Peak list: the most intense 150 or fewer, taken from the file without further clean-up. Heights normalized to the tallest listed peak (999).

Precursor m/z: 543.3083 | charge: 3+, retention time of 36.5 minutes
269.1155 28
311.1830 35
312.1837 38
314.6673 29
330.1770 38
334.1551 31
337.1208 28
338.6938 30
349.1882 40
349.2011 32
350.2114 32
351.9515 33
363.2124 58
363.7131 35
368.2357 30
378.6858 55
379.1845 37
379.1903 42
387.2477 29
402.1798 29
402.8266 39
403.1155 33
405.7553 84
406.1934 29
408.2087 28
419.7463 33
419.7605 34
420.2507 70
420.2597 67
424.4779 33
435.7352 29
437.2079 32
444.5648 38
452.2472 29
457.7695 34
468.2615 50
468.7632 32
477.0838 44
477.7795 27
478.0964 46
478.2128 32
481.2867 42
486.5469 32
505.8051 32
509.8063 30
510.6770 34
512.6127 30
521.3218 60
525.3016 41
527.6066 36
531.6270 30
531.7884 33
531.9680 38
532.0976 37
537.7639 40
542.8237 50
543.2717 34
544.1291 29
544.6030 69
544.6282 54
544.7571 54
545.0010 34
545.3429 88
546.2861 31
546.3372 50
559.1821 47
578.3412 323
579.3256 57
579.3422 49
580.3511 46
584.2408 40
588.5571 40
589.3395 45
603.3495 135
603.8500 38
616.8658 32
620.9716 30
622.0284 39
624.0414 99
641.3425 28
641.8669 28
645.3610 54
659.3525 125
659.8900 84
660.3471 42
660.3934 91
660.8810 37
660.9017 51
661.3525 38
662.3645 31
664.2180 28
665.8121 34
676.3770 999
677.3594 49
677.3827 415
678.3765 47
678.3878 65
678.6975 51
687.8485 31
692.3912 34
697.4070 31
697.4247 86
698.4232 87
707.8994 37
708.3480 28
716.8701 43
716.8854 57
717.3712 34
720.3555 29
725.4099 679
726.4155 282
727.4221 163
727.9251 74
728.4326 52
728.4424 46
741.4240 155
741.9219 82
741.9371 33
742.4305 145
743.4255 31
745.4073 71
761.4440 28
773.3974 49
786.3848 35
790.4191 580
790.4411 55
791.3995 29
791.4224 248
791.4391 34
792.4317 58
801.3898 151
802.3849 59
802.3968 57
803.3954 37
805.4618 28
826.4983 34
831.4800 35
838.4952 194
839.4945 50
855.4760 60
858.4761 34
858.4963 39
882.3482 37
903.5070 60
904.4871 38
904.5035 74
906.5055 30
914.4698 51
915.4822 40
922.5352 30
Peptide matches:
1) GRPPLGFLNPRLYQ 0.99
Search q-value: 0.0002; Neutral mass: 1626.903 Da; Residues the ladder does not order: G1-R2, P4-L5
Fragment ions: 311.18 -> b3+; 330.18 -> y5-NH3++; 338.69 -> y5++; 363.21 -> b7++; 363.71 -> b7++ M+1; 406.19 -> y3-NH3+; 419.75 -> b8++; 468.26 -> b9-NH3++; 468.76 -> b9-NH3++ M+1; 481.29 -> int. LNPR; 521.32 -> b5+; 525.30 -> b10++; 578.34 -> b6+; 579.33 -> y4+; 579.34 -> b6+ M+1; 603.35 -> b11++; 603.85 -> b11++ M+1; 659.35 -> y5-NH3+; 659.89 -> b12++; 660.39 -> b12++ M+1; 676.38 -> y5+; 677.38 -> y5+ M+1; 678.39 -> y5+ M+2; 707.90 -> y12++; 725.41 -> b7+; 726.42 -> b7+ M+1; 727.42 -> b7+ M+2; 741.42 -> b13++; 741.92 -> b13++ M+1; 742.43 -> b13++ M+2; 773.40 -> y6-NH3+; 790.42 -> y6+; 791.42 -> y6+ M+1; 792.43 -> y6+ M+2; 838.50 -> b8+; 839.49 -> b8+ M+1; 903.51 -> y7+

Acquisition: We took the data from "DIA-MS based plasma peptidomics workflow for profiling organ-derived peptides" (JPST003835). Sample from Mus musculus. Sample details: material: liver; extract: endogenous peptide extract. The peptides went into the measurement without being digested by a protease. Spectra from timsTOF HT.